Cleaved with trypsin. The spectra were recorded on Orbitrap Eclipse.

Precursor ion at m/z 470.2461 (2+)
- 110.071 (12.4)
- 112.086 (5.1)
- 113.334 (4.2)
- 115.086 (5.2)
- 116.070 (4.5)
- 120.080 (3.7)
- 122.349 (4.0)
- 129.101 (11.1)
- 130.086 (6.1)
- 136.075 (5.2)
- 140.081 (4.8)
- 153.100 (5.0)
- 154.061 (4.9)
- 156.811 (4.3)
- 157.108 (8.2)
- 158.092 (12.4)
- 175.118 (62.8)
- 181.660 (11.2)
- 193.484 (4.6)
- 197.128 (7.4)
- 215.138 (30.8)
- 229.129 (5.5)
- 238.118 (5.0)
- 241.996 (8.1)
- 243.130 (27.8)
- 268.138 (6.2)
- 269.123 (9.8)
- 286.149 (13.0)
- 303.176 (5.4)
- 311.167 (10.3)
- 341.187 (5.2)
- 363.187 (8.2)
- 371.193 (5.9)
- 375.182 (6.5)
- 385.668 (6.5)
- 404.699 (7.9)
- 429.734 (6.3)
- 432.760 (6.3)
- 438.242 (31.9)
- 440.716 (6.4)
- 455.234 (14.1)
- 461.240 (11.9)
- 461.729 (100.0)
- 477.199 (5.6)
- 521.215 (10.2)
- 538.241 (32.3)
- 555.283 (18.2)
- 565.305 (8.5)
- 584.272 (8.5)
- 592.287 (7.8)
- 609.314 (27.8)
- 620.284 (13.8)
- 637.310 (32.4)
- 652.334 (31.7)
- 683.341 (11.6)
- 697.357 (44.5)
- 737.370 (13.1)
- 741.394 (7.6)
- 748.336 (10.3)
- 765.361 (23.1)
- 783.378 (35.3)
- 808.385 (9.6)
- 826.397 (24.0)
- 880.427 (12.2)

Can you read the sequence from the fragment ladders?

The precursor is at m/z 470.2461, its charge is 2+, and its neutral mass is 938.478 Da.

y series, read from the C-terminus, beginning at water plus a proton (19.018):
y1 175.118: +156.100 = R
y2 303.176: +128.058 = Q
y4 565.305: +262.129 = perhaps V + Y (order unknown)
y5 652.334: +87.029 = S
y6 783.378: +131.044 = M
Spacing between the final y ion and MH+: 156.11 = R

Reading the b ions from the N-terminus, with a proton (1.007) as the start:
b? 375.182: +374.175 = residues not identified by this step
b? 538.241: +163.059 = Y
b? 637.310: +99.069 = V
b? 765.361: +128.051 = Q
Between the last b ion and the whole peptide (MH+ - H2O): 156.11 = R

Peptide match RMSYVQR; calc. mass 938.476 Da.

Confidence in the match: 0.99
Assignments: 112.086 is immonium R-NH3 | 136.075 is immonium Y | 157.108 is y1-H2O | 158.092 is y1-NH3 | 175.118 is y1 | 286.149 is y2-NH3 | 303.176 is y2 | 375.182 is b3 | 461.240 is prec-H2O++ | 461.729 is prec-NH3++ | 521.215 is b4-NH3 | 538.241 is b4 | 565.305 is y4 | 609.314 is a5 | 620.284 is b5-NH3 | 637.310 is b5 | 652.334 is y5 | 737.370 is a6 | 748.336 is b6-NH3 | 765.361 is b6 | 783.378 is y6